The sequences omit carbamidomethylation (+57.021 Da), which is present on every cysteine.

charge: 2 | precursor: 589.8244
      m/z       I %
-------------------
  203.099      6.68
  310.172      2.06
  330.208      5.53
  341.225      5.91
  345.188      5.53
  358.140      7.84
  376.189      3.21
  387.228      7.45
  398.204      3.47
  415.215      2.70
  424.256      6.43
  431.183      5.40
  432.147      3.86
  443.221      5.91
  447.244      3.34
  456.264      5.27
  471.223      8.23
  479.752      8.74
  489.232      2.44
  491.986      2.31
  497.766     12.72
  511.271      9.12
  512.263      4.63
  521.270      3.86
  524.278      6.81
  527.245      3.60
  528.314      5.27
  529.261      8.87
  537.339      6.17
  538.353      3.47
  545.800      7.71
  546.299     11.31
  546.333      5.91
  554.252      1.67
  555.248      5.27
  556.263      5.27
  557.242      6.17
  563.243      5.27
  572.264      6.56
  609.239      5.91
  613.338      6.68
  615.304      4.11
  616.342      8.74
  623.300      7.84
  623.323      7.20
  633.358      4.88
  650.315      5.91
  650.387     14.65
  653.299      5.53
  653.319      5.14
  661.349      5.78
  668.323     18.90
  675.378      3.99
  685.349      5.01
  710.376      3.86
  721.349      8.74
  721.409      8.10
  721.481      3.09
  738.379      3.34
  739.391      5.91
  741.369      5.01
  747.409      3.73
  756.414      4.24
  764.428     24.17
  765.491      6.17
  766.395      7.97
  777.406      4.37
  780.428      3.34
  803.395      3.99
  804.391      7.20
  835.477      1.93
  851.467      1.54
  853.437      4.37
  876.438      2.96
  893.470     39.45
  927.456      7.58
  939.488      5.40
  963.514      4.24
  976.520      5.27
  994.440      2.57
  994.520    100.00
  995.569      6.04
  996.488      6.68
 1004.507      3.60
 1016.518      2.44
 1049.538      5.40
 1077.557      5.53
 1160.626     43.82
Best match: ALTENNLLYK (confidence 0.99)
Calculated monoisotopic mass: 1177.6343 Da; Matched intensity: 35%; Bonds covered: 5 of 9; Source protein: L-ascorbate metabolism protein UlaG, beta-lactamase superfamily (SAMN05444388_102549, A0A1M5JJX9); Position in protein: 233-242; Neutral mass: 1177.634 Da
Fragment matches: y2 (310.172), b4 (415.215), y7++ (447.244), y8++ (497.766), b5 (529.261), y9-NH3++ (545.800), y5-NH3 (633.358), y5 (650.387), b7-H2O (738.379), y6-NH3 (747.409), y6 (764.428), b8-H2O (851.467), y7-NH3 (876.438), y7 (893.470), y8-H2O (976.520), y8 (994.520)

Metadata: Sample origin: Flavobacterium johnsoniae. Experimental condition: medium: CYE medium. The protease used was trypsin. Acquired on timsTOF Pro.